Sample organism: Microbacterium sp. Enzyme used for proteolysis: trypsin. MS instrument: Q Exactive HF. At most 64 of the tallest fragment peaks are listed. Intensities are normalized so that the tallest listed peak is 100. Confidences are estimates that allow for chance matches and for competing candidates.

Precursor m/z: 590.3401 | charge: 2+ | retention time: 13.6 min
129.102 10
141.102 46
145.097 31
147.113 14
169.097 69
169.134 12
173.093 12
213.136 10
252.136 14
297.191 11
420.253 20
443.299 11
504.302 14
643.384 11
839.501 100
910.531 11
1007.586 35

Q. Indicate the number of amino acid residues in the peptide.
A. It has 12 residues.

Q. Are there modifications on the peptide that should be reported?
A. No.

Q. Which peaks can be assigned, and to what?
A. 147.113 = y1+ +K; 443.299 = y4+ +PAK; 643.384 = y6+ +EA; 839.501 = y8+ +PV; 420.253 = y8++; 910.531 = y9+ +A; 1007.586 = y10+ +P; 504.302 = y10++; 173.093 = b2+ +AT; 129.102 = y1-H2O+; 252.136 = b3-H2O+; 145.097 = a2+; 141.102 = int(PA-CO); 169.097 = int(PA); 297.191 = int(PAK)

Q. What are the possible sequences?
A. ATPAPVEAPAKK (confidence 0.99)

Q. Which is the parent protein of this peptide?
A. Large ribosomal subunit protein uL29 (rpmC, A0A4Y4B184, Microbacterium maritypicum), residues 73 to 84.